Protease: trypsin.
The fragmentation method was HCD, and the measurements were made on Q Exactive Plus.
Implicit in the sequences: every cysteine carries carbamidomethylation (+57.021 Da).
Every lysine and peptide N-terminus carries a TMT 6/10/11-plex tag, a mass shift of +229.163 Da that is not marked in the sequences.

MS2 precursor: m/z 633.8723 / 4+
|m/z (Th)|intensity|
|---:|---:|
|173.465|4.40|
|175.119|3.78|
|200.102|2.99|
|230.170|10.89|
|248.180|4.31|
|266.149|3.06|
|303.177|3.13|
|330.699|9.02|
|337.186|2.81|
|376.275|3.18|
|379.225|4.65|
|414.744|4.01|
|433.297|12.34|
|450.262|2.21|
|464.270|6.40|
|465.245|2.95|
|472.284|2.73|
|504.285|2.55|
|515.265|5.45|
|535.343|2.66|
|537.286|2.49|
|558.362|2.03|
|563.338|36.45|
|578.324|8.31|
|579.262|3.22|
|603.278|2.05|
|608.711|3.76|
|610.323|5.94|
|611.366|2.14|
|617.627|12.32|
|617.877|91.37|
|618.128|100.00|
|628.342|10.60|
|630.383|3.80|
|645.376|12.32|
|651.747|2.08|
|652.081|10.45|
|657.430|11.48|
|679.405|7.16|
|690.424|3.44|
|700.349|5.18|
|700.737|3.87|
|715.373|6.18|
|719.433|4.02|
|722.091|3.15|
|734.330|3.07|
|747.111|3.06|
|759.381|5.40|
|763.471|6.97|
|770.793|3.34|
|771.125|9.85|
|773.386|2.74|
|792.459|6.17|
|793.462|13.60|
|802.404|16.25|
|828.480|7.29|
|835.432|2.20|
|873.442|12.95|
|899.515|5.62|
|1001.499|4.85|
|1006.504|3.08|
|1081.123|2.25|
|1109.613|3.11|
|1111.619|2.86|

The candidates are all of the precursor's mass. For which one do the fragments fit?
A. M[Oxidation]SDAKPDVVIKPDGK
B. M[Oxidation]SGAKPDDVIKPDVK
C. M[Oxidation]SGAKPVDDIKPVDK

A; M[Oxidation]SDAKPDVVIKPDGK. b and y ions that find a matching peak: 13 for A, 4 for B and 4 for C.

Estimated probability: 0.90
Marked peaks: p-CH4SO++++ M+1 (618.128), p-CH4SO++++ (617.877), y2 (433.297), y4 (645.376), y8++ (657.430), tag ion (230.170), y12+++ (652.081), y10++ (763.471), b7++ (610.323), b3-CH4SO (515.265), y14+++ (719.433), b13+++ (700.737), y13+++ (690.424), b3 (579.262), y1 (376.275), y3-NH3++ (266.149), b5++ (504.285), y6++ (558.362)